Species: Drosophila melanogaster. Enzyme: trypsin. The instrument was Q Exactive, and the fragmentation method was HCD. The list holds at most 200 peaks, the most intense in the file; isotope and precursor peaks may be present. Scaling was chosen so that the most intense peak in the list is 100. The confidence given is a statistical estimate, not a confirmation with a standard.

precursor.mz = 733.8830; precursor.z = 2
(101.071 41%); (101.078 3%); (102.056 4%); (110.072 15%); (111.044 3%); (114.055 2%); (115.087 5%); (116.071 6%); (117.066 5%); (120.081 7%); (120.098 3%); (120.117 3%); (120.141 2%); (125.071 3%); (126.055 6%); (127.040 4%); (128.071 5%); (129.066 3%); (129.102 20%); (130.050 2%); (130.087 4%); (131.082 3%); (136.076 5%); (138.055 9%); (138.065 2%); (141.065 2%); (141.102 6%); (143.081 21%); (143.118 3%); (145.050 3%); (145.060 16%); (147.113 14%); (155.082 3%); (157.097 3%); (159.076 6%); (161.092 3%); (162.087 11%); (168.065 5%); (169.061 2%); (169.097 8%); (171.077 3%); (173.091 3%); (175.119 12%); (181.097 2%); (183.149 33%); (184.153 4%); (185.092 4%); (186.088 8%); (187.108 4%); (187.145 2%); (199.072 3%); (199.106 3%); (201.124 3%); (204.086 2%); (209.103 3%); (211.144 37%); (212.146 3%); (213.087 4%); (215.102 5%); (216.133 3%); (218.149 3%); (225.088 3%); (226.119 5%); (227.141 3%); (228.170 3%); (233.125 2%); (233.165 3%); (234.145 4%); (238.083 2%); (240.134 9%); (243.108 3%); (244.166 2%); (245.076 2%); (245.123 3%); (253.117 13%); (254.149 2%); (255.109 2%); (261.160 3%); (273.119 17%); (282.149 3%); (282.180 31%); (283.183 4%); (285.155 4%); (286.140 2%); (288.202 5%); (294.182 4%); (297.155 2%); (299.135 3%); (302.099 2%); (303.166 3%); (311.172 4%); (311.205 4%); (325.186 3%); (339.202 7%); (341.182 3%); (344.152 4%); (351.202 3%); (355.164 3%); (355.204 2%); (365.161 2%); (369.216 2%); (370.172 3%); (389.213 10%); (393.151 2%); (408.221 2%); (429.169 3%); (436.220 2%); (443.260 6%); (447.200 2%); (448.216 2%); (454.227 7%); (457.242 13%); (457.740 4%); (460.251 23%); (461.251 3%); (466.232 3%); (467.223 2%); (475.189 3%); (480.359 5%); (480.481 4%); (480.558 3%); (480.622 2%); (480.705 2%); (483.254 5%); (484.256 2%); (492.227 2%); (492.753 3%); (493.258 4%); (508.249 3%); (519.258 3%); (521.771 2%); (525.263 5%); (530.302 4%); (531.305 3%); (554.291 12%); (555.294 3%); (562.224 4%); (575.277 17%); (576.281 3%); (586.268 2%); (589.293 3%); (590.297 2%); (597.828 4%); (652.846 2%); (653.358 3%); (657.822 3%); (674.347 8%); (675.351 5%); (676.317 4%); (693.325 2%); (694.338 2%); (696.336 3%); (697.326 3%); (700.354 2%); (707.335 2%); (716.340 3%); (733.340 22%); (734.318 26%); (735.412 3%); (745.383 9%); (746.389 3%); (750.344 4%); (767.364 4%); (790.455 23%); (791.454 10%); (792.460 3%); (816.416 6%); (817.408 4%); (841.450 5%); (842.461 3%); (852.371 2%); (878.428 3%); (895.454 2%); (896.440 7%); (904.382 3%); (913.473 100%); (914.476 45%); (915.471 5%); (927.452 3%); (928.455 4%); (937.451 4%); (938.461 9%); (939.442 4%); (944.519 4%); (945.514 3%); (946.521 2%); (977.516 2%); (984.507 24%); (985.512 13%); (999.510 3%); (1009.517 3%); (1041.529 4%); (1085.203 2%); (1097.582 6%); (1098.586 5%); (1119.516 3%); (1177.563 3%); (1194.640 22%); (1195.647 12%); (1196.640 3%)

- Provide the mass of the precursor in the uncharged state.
  That works out to 1465.751 Da: (m/z − 1.00728) × 2.

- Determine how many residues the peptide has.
  Length: 16 residues.

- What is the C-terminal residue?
  Lysine [K].

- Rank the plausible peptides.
  SGQPLAPAAVDAGNAK (confidence 99%)

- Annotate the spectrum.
  147.113: y1+
218.149: y2+
389.213: y4+
460.251: y5+
575.277: y6+
674.347: y7+
745.383: y8+
816.416: y9+
913.473: y10+
457.242: y10++
984.507: y11+
492.753: y11++
1097.582: y12+
1194.640: y13+
597.828: y13++
145.060: b2+
273.119: b3+
370.172: b4+
483.254: b5+
554.291: b6+
129.102: y1-H2O+
130.087: y1-NH3+
201.124: y2-NH3+
895.454: y10-H2O+
896.440: y10-NH3+
652.846: y14-H2O++
255.109: b3-H2O+
466.232: b5-NH3+
117.066: a2+
245.123: a3+
240.134: internal APA
243.108: internal AGN
282.180: internal PLA
286.140: internal AVD
311.172: internal APAA
339.202: internal QPL
454.227: internal PAAVD
525.263: internal PAAVDA
101.071: immonium Q
283.183: internal PLA isotope
457.740: y10++ isotope
461.251: y5+ isotope
484.256: b5+ isotope
493.258: y11++ isotope
555.294: b6+ isotope
576.281: y6+ isotope
675.351: y7+ isotope
746.389: y8+ isotope
914.476: y10+ isotope
915.471: y10+ 2nd isotope
985.512: y11+ isotope
1098.586: y12+ isotope
1195.647: y13+ isotope

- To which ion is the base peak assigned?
  m/z 913.473 corresponds to y10+, i.e. the last 10 residues (PAAVDAGNAK), charge 1+.

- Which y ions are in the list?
  y1, y2, y4, y5, y6, y7, y8, y9, y10, y11, y12 and y13.